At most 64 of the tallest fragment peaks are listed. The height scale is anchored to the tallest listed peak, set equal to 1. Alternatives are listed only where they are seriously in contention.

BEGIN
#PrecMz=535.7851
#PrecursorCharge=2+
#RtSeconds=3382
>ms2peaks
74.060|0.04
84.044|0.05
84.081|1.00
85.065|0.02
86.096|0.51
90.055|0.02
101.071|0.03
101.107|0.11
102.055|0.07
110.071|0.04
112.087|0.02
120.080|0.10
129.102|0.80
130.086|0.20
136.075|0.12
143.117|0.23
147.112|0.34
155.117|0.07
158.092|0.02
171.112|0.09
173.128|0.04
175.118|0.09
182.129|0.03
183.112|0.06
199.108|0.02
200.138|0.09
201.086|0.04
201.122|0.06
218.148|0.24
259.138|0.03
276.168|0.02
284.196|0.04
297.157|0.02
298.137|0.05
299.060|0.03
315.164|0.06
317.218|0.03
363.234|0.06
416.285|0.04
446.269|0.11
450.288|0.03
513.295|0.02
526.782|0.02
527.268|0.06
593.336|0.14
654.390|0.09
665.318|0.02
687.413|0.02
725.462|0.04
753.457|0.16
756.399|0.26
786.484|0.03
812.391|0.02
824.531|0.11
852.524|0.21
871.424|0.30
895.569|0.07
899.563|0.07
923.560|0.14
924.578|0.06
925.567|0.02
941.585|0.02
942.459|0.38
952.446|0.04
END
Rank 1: KADYFGLTR
Probability correct: 99%
Theoretical neutral mass: 1069.5556 Da
Precursor mass error: +0.0 ppm
Backbone bonds with an ion: 7 of 8
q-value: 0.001
Neutral mass: 1069.556 Da
Order taken from the database: G6-L7
Peak annotations: 74.06: imm T; 84.08: imm K-NH3; 86.10: imm L/I; 101.11: a1; 112.09: imm R-NH3; 120.08: imm F; 136.08: imm Y; 158.09: y1-NH3; 175.12: y1; 182.13: b2-H2O; 183.11: b2-NH3; 200.14: b2; 259.14: y2-NH3; 276.17: y2; 297.16: b3-H2O; 298.14: b3-NH3; 315.16: b3; 446.27: y4; 526.78: precursor-H2O 2+; 527.27: precursor-NH3 2+; 593.34: y5; 756.40: y6; 871.42: y7; 942.46: y8

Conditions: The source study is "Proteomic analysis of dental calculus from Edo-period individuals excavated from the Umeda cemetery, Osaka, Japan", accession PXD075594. Calculus (<10 mg) decalcified with EDTA (Tryps-IN protocol); EDTA supernatant and washed pellet fractions digested with trypsin and Lys-C, C18 StageTip cleanup; LC-MS/MS on Orbitrap Q Exactive Plus. Sample conditions: organism: Homo sapiens; material: dental calculus (archaeological). Peptides were produced with trypsin as the protease. Spectra were recorded on Q Exactive Plus using HCD fragmentation.